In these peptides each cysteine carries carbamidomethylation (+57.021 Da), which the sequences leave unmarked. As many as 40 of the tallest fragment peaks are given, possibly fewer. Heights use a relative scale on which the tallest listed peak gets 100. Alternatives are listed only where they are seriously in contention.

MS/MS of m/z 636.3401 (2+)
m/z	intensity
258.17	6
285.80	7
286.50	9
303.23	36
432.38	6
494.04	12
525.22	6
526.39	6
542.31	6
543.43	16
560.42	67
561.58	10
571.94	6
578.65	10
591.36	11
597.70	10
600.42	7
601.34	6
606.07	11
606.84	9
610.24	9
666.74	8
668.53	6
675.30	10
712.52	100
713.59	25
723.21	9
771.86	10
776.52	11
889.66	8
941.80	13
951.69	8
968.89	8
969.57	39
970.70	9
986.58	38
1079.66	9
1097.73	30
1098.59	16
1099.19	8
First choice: [+42.0106]-SRPLTDQEKR [0.99]
Modifications: acetylation on the N-terminus
Formula: C52H90N18O19
Error: +2.1 ppm
Explained intensity: 76%
Bond coverage: 9 of 9
Neutral mass: 1270.666 Da
Order taken from the database: none
Peak labels: 258.17 = a2+ | 286.50 = b2+ | 303.23 = y2+ | 432.38 = y3+ | 494.04 = y8++ | 542.31 = y4-H2O+ | 543.43 = y4-NH3+ | 560.42 = y4+ | 561.58 = y4+ isotope | 571.94 = y9++ | 675.30 = y5+ | 712.52 = b6+ | 713.59 = b6+ isotope | 776.52 = y6+ | 889.66 = y7+ | 951.69 = b8-H2O+ | 969.57 = b8+ | 970.70 = b8+ isotope | 986.58 = y8+ | 1079.66 = b9-H2O+ | 1097.73 = b9+ | 1098.59 = b9+ isotope

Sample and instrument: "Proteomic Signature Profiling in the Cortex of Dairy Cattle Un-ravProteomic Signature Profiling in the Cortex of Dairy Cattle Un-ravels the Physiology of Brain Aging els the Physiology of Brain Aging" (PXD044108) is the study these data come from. This one is from Bos taurus. Cleaved with trypsin. Acquisition details: instrument LTQ Orbitrap, fragmentation CID. Expect fragment mass errors of up to 0.5 m/z.